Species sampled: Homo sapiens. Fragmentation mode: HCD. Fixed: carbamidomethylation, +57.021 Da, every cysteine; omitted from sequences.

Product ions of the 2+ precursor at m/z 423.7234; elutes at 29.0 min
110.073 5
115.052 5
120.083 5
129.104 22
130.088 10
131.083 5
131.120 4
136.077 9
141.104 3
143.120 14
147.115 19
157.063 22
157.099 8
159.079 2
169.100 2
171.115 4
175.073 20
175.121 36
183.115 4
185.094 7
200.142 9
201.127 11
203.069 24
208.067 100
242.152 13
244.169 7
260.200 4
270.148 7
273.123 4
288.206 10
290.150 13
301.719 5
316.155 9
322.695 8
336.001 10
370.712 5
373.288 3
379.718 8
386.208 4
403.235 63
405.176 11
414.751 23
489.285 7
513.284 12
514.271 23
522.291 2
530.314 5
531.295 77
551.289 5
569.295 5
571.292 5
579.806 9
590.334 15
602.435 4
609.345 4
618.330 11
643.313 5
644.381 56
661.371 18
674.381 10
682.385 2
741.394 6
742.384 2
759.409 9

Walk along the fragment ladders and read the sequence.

Precursor at m/z 423.7234 and 2+, hence neutral mass 845.432 Da.

y ladder (C-terminus first), start = water + proton (19.018):
y1 175.121: +156.103 = R
y2 290.150: +115.029 = D
y3 403.235: +113.085 = L/I
y4 531.295: +128.060 = Q
y5 644.381: +113.086 = L/I
y6 759.409: +115.028 = D
From: last y ion; to: whole peptide (MH+); difference: 87.03 = S

Reading from the N-terminal end, the b series starts at a proton (1.007):
b2 203.069: +202.062 = tentatively A + M, or D + S, order unknown
b3 316.155: +113.086 = L/I

Result: SDLQLDR, 845.424 Da (calculated). These steps cannot tell L from I.

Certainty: 0.99
Peak identities:
175.073: a2
175.121: y1
203.069: b2
242.152: internal LQ
273.123: y2-17
290.150: y2
316.155: b3
322.695: y5^2+
386.208: y3-17
403.235: y3
513.284: y4-18
514.271: y4-17
531.295: y4
644.381: y5
741.394: y6-18
742.384: y6-17
759.409: y6